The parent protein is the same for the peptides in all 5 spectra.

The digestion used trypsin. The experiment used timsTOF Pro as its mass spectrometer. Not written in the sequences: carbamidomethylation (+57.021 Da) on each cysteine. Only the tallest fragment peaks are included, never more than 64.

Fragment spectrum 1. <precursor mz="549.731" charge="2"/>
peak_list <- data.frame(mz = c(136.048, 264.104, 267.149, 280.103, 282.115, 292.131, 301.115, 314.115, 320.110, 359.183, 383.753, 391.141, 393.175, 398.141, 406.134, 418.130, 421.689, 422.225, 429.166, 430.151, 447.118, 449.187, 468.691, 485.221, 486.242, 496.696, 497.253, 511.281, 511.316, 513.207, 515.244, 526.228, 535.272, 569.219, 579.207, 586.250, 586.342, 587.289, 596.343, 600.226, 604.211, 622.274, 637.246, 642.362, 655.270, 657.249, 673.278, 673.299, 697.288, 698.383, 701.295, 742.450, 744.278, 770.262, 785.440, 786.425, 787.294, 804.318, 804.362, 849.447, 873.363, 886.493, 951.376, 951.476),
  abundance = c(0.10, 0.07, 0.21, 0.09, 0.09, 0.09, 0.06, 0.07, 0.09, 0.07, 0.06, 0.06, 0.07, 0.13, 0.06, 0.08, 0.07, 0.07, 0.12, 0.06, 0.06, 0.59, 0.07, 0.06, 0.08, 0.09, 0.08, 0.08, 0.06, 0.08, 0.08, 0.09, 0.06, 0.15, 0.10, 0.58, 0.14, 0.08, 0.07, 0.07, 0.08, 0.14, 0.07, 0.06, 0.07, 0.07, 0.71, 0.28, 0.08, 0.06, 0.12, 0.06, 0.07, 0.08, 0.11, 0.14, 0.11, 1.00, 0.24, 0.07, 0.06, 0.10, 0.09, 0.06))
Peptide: FFMSHGGCR (prob. 0.99)
Peak labels: a2 267.15; internal SHG 282.12; y4 449.19; a4 485.22; b4 513.21; y5-NH3 569.22; y5 586.25; y6-H2O 655.27; y6 673.28; y7-NH3 787.29; y7 804.32; y8 951.38

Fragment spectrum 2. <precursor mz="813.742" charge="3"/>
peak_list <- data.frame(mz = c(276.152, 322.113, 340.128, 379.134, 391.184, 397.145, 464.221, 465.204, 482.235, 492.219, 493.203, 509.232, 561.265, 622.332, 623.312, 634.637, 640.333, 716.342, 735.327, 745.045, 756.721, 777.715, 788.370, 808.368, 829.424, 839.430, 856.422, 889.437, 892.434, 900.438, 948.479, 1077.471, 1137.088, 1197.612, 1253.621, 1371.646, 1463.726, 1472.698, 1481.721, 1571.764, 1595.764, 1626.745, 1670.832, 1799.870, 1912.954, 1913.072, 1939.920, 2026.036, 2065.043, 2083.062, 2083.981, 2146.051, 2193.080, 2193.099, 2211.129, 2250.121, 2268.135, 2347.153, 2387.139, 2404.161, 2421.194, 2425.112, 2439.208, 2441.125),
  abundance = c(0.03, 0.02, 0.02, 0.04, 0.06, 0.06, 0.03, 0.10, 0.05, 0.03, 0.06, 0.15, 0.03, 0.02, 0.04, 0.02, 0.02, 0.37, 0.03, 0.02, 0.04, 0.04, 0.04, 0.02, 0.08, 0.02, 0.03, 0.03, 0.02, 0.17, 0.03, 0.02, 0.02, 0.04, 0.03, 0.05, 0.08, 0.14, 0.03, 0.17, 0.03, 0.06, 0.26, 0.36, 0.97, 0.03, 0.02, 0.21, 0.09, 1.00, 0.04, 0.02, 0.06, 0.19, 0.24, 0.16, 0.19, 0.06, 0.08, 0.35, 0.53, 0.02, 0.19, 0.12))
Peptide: GNGQGILEVVTHYNQLPEVDEK (prob. 0.99)
Peak labels: y2 276.15; y3 391.18; b5-NH3 397.15; b7-H2O 622.33; b7-NH3 623.31; b7 640.33; y6 716.34; y20^3 756.72; y7 829.42; y15^2 900.44; y11 1371.65; y12 1472.70; y13 1571.76; y14 1670.83; y15 1799.87; y16 1912.95; y17 2026.04; y18-H2O 2065.04; y18 2083.06; b20-H2O 2146.05; y19-H2O 2193.10; y19 2211.13; y20-H2O 2250.12; y20 2268.14; precursor 2439.21

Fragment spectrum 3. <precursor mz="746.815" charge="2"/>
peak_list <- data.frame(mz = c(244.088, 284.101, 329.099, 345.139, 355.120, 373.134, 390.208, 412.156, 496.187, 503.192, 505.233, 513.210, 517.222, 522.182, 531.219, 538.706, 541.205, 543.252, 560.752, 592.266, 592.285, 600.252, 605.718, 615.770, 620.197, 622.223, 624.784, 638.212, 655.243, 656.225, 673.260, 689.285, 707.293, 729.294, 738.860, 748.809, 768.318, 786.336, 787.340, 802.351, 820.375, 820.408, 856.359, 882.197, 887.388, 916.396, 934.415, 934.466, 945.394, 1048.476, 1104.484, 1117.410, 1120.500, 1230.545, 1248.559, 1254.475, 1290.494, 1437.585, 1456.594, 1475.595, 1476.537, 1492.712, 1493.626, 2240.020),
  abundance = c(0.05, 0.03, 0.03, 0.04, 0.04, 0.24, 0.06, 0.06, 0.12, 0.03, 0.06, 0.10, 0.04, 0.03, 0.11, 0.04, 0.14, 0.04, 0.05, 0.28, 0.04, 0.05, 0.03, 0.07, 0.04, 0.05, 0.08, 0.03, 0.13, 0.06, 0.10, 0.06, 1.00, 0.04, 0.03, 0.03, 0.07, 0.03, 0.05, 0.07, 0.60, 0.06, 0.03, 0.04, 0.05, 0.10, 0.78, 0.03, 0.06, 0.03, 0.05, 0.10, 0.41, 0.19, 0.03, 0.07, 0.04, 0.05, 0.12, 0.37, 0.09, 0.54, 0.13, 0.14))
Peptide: EDQWNIDSDTNR (prob. 0.99)
Peak labels: a3 345.14; b3-H2O 355.12; b3 373.13; y3 390.21; y4 505.23; b4-H2O 541.21; y9^2 560.75; y5 592.27; y10-H2O^2 615.77; y10^2 624.78; b5-H2O 655.24; b5-NH3 656.23; b5 673.26; y6-H2O 689.29; y6 707.29; b6 786.34; y7 820.38; y8 934.42; y9 1120.50; y10-H2O 1230.55; y10 1248.56

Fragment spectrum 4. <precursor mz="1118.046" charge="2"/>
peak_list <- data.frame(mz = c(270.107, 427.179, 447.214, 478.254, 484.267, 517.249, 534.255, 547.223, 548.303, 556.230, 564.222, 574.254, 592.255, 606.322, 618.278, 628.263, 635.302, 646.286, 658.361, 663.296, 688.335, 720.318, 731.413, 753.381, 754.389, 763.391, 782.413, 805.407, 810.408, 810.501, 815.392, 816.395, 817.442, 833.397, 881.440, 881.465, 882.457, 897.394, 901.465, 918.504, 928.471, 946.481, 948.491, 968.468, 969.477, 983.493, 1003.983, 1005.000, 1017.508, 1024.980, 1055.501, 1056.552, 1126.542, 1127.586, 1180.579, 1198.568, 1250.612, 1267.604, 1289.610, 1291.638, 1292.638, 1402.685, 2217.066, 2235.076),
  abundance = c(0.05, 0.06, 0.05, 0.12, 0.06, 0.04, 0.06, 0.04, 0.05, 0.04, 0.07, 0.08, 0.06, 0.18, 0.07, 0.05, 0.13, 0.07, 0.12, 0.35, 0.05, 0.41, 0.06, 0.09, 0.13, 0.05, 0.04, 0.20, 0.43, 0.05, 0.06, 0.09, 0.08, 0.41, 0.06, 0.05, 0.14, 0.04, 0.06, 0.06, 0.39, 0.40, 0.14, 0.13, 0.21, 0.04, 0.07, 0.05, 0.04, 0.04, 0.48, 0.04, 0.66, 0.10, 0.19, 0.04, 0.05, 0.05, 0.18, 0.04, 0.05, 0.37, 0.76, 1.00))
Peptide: EVFSEAGLLYASSAGFQTTTR (prob. 0.99)
Peak labels: y4 478.25; b5-H2O 574.25; b5 592.26; y5 606.32; a6 635.30; b6 663.30; b7 720.32; y6 753.38; a8 805.41; y7 810.41; b8-H2O 815.39; b8 833.40; y8 881.44; b9-H2O 928.47; b9 946.48; y9 968.47; y19^2 1003.98; y10 1055.50; y11 1126.54; b11 1180.58; b12 1267.60; y12 1289.61; y13 1402.69; precursor 2235.08

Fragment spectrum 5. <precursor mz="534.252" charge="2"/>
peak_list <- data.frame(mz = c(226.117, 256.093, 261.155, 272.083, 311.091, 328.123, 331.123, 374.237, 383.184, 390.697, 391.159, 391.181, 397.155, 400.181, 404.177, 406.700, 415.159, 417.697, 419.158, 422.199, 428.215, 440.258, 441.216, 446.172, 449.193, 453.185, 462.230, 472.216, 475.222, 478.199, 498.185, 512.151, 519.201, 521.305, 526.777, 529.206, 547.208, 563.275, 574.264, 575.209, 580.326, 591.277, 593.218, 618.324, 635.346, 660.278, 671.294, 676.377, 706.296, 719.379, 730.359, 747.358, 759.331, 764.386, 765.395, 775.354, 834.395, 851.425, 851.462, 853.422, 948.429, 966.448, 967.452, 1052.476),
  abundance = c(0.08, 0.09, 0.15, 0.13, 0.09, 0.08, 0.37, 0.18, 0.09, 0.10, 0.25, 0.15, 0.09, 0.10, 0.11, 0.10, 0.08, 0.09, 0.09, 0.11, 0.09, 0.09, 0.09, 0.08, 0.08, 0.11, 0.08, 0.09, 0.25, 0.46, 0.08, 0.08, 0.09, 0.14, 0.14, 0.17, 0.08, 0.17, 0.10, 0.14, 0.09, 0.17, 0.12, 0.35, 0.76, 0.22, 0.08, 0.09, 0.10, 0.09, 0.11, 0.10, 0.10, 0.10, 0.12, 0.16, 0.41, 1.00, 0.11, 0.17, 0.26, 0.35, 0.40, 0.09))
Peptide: TDSENFLNK (prob. 0.99)
Peak labels: y2 261.16; internal SEN 331.12; y3 374.24; internal ENF 391.16; y7-NH3^2 417.70; y8-NH3^2 475.22; y4 521.31; y5-NH3 618.32; y5 635.35; y6-NH3 747.36; y6 764.39; y7-NH3 834.40; y7 851.43; y8-H2O 948.43; y8 966.45; y8 iso1 967.45

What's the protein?
Complement component c3b, tandem duplicate 2 (LOC116065646, A0A8C9XMR8, Sander lucioperca).